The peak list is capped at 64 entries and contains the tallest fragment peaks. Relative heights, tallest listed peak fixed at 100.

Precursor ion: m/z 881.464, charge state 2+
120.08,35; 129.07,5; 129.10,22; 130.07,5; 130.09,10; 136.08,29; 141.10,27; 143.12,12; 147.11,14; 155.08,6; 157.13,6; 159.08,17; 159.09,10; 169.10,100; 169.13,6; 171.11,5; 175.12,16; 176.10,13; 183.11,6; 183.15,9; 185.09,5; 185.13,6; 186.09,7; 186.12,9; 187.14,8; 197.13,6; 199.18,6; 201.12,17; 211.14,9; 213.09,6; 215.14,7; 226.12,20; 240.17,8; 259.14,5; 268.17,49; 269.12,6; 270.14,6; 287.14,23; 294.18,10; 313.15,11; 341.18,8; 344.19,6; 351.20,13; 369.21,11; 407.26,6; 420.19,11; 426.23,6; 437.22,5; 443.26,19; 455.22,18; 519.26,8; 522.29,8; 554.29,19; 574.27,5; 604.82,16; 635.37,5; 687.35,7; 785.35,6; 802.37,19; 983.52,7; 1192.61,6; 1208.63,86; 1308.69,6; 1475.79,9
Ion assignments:
mz,ion
147.11,y1
294.18,y2
407.26,y3
522.29,y4
635.37,y5
983.52,y8
1208.63,y10
604.82,y10^2+
1475.79,y13
159.08,b2
287.14,b3
455.22,b5
554.29,b6
129.10,y1-H2O
130.09,y1-NH3
269.12,b3-H2O
437.22,b5-H2O
259.14,a3
268.17,PAV internal
313.15,PQS internal
574.27,PQSNF internal
687.35,PQSNFL internal
120.08,imm(F)
Match: TGQPAVPQSNFLDLFK
Confidence in the match: 99%
Modifications: none | Calculated mass: 1760.9097 Da | Cleavages seen: 10 of 15 | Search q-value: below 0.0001 | Protein match: Disabled homolog 2 (Dab2, P98078) | Protein positions: 470-485 | Protein's organism: Mus musculus | Cleavage: one end was not made by the enzyme

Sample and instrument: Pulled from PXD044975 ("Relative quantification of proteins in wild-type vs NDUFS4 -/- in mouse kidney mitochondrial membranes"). The sample comes from Mus musculus. Kidney mitochondrial membranes (20 µg) digested with trypsin in 0.5% deoxycholate for 48 h; deoxycholate removed by ethyl acetate extraction; nano C18 reverse-phase LC, 84 min gradient; Q Exactive Plus, HCD top-10 DDA, label-free. The sample: material: kidney mitochondrial membranes; genotype: wild type; health: healthy; time: age 4-5 weeks. The peptides result from digestion with trypsin. MS/MS fragmentation: HCD.